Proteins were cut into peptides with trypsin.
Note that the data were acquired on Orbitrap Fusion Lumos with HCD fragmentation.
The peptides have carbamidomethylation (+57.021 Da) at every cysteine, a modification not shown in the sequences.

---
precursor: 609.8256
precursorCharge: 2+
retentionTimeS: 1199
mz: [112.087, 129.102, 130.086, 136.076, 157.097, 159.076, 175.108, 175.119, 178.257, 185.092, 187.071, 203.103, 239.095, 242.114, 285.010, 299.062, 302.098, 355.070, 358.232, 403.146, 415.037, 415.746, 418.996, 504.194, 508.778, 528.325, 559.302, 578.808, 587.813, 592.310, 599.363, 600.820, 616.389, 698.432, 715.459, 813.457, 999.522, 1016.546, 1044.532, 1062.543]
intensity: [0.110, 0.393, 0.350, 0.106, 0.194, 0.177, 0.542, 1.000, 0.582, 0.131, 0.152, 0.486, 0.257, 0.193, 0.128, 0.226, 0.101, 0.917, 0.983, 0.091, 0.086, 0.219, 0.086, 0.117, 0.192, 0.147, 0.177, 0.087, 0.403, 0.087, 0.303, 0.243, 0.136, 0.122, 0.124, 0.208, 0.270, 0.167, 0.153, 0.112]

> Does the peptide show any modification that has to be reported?
No.

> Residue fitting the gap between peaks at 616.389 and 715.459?
Gap of 99.070 observed, consistent with residue mass 99.068 for valine (V).

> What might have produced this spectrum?
1) TTGEDVATLRR (99%)

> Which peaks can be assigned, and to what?
112.087 immonium R-NH3
159.076 TG internal
175.108 a(2)
175.119 y(1)
185.092 b(2)-H2O
187.071 GE internal
203.103 b(2)
242.114 b(3)-H2O
302.098 GED internal
358.232 y(6)²⁺
403.146 TGED internal
415.746 y(7)²⁺
504.194 b(5)
508.778 y(9)²⁺
528.325 y(4)-NH3
559.302 y(10)²⁺
599.363 y(5)-NH3
600.820 parent-H2O²⁺
616.389 y(5)
698.432 y(6)-NH3
715.459 y(6)
813.457 y(7)-NH3
999.522 y(9)-NH3
1016.546 y(9)
1044.532 b(10)

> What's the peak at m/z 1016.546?
Assignment for m/z 1016.546: y(9), i.e. the last 9 residues (GEDVATLRR), charge 1+.